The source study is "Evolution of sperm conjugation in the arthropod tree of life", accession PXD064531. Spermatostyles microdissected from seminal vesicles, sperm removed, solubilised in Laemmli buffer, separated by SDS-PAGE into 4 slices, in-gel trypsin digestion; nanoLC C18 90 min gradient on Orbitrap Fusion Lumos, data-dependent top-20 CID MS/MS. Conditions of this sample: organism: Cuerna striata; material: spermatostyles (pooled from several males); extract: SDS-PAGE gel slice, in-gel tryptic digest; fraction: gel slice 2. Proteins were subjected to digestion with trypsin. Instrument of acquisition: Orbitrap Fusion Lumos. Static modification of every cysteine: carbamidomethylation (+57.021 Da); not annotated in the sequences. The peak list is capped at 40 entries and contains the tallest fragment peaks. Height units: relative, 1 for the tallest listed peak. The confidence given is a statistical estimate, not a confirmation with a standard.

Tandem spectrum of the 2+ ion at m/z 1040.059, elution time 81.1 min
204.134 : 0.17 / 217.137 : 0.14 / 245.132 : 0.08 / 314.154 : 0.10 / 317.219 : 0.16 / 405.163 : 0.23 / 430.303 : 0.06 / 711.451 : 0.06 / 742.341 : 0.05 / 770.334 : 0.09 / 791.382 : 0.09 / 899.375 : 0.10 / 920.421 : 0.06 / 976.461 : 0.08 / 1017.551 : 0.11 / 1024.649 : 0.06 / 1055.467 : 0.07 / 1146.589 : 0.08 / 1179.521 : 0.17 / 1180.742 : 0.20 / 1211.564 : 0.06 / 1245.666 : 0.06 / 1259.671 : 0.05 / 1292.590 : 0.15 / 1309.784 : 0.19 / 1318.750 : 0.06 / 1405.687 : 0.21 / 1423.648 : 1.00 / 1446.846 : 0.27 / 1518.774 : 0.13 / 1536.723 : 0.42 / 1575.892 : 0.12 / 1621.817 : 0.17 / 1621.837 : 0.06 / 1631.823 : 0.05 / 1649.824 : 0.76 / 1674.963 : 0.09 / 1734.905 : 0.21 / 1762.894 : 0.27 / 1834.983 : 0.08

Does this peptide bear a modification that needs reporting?
No, nothing to report.

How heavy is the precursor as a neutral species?
2078.103 Da, i.e. (m/z − 1.00728) × 2.

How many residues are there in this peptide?
The peptide has 18 residues.

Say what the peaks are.
- 204.134: y2
- 317.219: y3
- 430.303: y4
- 1024.649: y9
- 1180.742: y11
- 1309.784: y12
- 1446.846: y13
- 1575.892: y14
- 1674.963: y15
- 1834.983: y16
- 245.132: b2
- 405.163: b3
- 770.334: b6
- 899.375: b7
- 1055.467: b9
- 1211.564: b10
- 1423.648: b12
- 1536.723: b13
- 1649.824: b14
- 1762.894: b15
- 217.137: a2
- 742.341: a6
- 1621.817: a14
- 1734.905: a15

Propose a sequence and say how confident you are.
#1 MLCVEHEGVRPDILILGK: almost certain